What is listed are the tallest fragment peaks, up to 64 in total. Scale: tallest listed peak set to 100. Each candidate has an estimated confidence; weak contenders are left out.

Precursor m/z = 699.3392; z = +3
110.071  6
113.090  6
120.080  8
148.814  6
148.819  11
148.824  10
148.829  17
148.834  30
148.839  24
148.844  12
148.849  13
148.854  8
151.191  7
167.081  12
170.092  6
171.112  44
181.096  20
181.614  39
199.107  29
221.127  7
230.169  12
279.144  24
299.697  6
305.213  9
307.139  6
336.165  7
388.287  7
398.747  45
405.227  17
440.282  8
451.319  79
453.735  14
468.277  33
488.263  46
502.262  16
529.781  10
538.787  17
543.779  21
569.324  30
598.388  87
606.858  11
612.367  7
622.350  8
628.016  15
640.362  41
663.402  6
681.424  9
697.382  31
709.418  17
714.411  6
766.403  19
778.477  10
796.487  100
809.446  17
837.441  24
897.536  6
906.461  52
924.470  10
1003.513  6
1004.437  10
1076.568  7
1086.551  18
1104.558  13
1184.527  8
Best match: (tmtpro)-YTAGS(ph)AS(ph)PTPTFK(tmtpro)
Conf.: 80%
Also possible: (tmtpro)-YTAGS(ph)ASPT(ph)PTFK(tmtpro), 15%
The doubt is over which residue is modified.
Protein match: Bridge-like lipid transfer protein family member 1 (BLTP1, Q2LD37) | Protein positions: 2597-2609 | Species: Homo sapiens
Assigned peaks for the leading candidate: 796.487: y4+ | 598.388: y2+ | 451.319: y1+ | 398.747: y4++ | 171.112: internal PT-CO | 640.362: b3+ | 468.277: b1+ | 697.382: b4+ | 569.324: b2+ | 199.107: internal PT | 837.441: b6-H3PO4+ | 181.096: internal PT-H2O | 766.403: b5-H3PO4+ | 1004.437: b7-H3PO4+ | 778.477: y4-H2O+ | 305.213: whole tag | 681.424: y3-H2O+ | 622.350: b3-H2O+ | 120.080: imm(F) | 440.282: a1+ | 612.367: a3+ | 897.536: y5+ | 299.697: y2++

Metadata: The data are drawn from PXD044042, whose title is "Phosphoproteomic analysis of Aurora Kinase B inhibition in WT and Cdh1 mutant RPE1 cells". The origin of the sample is Homo sapiens. Experimental condition: strain: RPE1; material: cells; tmt mix: wild type and Cdh1 mutant, barasertib and untreated. Protease used: trypsin. Instrument and fragmentation method: Orbitrap Eclipse, HCD.